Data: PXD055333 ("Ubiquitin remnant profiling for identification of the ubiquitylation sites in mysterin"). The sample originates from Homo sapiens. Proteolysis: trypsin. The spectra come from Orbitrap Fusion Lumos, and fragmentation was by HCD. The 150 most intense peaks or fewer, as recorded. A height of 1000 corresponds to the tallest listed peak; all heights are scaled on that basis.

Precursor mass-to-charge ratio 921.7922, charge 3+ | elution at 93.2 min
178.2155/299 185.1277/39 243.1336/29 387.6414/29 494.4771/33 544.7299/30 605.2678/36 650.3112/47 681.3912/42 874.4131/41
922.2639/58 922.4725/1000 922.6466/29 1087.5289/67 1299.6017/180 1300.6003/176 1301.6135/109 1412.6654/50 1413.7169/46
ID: ALIGQEGDPDLK(gg)LPDFSYC(cam)ILER - weak, 60%; alternatively other - weak, 40%
Matched peaks: 1087.5289 = y8; 1299.6017 = y10; 650.3112 = y10^2; 1412.6654 = y11; 185.1277 = b2; 681.3912 = PDLK(gg)L internal; 1300.6003 = y10 iso1; 1301.6135 = y10 iso2